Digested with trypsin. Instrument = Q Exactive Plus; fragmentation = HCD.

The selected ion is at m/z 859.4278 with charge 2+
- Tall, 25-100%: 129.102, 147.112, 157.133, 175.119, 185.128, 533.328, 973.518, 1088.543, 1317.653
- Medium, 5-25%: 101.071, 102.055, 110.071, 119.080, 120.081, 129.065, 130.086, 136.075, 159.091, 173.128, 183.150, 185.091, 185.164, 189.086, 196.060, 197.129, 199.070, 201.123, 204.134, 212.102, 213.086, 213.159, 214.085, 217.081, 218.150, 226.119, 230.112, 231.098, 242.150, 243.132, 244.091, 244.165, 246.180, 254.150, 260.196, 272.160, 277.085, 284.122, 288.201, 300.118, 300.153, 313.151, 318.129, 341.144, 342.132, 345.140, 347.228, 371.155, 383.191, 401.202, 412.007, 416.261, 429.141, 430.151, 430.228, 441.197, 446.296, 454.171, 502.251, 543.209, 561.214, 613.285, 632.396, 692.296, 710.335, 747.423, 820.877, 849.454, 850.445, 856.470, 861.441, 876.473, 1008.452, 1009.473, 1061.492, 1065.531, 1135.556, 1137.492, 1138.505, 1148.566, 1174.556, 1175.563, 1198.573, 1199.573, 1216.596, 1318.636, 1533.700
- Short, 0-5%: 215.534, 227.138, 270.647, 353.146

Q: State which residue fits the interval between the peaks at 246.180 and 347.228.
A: A difference of 101.048 is observed; it matches threonine (T), residue mass 101.048.

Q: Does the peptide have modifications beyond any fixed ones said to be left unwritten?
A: No modification to report.

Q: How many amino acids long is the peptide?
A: 16 residues in total.

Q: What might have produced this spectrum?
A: ALSETQDPDDISVTVK
Estimated confidence: 0.99

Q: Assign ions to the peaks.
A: 101.071 [immonium Q]; 102.055 [immonium E]; 129.102 [y1-H2O]; 130.086 [y1-NH3]; 147.112 [y1]; 157.133 [a2]; 173.128 [int. LS-CO]; 185.091 [int. DP-CO]; 185.128 [b2]; 189.086 [int. SE-CO]; 199.070 [int. SE-H2O]; 201.123 [int. LS]; 212.102 [int. TQ-H2O]; 213.086 [int. DP]; 217.081 [int. SE]; 230.112 [int. TQ]; 231.098 [int. ET]; 244.091 [int. QD]; 244.165 [a3]; 246.180 [y2]; 254.150 [b3-H2O]; 272.160 [b3]; 300.118 [int. SET-H2O]; 318.129 [int. SET]; 341.144 [int. QDP]; 345.140 [int. TQD]; 347.228 [y3]; 383.191 [b4-H2O]; 401.202 [b4]; 441.197 [int. PDDI]; 446.296 [y4]; 502.251 [b5]; 533.328 [y5]; 613.285 [b6-NH3]; 973.518 [y9]; 1088.543 [y10]; 1199.573 [y11-NH3]; 1216.596 [y11]; 1317.653 [y12]

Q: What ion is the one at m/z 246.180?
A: m/z 246.180 is labelled y2, which refers to the last 2 residues (VK), charge 1+.

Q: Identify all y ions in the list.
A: y1, y2, y3, y4, y5, y9, y10, y11 and y12.